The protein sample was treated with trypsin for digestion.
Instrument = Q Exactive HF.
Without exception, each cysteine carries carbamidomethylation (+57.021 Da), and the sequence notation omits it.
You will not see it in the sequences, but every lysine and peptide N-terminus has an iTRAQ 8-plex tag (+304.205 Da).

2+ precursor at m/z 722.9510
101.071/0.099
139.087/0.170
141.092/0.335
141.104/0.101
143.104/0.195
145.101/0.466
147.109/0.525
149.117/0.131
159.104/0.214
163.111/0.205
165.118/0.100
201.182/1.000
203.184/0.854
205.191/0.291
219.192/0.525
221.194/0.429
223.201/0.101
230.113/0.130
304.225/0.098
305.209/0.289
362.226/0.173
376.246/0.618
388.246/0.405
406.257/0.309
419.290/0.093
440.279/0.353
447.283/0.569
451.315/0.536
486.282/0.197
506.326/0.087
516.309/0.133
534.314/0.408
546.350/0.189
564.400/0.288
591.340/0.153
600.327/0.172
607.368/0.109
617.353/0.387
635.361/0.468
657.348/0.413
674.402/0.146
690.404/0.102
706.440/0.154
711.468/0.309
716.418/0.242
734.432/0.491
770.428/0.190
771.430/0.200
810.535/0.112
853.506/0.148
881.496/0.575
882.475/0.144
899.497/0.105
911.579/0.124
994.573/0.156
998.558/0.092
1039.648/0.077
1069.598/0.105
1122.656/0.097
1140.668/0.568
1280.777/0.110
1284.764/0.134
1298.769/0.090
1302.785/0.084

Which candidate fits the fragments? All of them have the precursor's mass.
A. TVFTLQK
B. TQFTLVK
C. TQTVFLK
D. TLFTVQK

The answer is C. Per candidate, the matched b and y ions number 4 for A, 6 for B, 12 for C and 4 for D.

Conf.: 99%
Identified fragments: b5 (881.496), y5-H2O++ (447.283), y1 (451.315), b4 (734.432), b3 (635.361), b2 (534.314), b3-H2O (617.353), b1 (406.257), y3 (711.468), cleaved tag (305.209), y2 (564.400), b4-H2O (716.418), b6 (994.573), a4 (706.440), a5 (853.506), b2-H2O (516.309), y5 (911.579), y4 (810.535), a3 (607.368), Imm-Q (101.071), a2 (506.326), y6 (1039.648)